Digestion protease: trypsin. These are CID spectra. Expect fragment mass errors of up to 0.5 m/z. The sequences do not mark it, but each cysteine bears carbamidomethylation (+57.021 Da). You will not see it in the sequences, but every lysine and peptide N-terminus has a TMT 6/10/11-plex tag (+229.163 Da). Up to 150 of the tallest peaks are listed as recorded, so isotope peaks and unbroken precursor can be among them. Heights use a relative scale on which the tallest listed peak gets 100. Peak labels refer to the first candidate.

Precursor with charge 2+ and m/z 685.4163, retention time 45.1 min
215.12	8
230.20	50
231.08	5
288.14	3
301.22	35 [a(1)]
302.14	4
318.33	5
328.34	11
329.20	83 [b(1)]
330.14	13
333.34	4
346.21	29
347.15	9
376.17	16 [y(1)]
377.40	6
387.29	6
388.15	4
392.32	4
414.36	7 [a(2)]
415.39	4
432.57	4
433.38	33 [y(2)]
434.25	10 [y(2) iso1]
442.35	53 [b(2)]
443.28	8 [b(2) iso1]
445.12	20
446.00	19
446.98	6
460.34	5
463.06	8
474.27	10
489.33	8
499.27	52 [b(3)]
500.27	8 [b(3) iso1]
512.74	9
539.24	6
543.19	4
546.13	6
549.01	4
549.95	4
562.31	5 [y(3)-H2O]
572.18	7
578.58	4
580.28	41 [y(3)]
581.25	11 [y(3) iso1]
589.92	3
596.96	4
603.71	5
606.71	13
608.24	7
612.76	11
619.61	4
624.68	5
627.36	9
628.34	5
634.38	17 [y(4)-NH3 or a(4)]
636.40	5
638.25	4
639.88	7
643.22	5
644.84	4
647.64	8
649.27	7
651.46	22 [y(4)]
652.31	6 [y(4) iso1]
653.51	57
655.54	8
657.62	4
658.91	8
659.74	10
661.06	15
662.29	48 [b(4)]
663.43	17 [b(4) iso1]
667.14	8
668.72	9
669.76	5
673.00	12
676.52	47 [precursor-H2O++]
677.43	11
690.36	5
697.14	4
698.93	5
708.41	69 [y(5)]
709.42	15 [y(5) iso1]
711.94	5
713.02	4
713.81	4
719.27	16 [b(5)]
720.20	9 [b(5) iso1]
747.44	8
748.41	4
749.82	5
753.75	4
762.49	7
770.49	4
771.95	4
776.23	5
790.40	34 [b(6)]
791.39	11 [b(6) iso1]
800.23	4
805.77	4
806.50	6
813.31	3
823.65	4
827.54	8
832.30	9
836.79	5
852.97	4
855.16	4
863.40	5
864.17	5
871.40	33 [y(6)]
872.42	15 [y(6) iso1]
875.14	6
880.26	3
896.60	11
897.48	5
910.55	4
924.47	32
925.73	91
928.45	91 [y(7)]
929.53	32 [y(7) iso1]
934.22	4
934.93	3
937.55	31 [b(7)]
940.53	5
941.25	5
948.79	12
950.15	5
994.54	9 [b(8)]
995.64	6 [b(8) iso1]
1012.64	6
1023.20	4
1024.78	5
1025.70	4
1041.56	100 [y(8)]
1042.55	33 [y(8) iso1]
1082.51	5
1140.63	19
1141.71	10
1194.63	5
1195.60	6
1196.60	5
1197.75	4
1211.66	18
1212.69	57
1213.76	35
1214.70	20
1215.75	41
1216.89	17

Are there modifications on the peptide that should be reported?
Nope.

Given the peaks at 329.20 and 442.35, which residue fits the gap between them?
Spacing 113.15 -> leucine or isoleucine (L/I), residue mass 113.08.

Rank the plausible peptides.
VLGYGAFGK
Posterior probability: 0.99

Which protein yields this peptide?
Vascular endothelial growth factor receptor 3 (FLT4, P35916), residues 850 to 858.

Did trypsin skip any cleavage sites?
None were missed.

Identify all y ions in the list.
y1, y2, y3, y4, y5, y6, y7 and y8.

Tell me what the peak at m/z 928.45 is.
The signal at m/z 928.45 corresponds to y(7), namely the last 7 residues (GYGAFGK), charge 1+.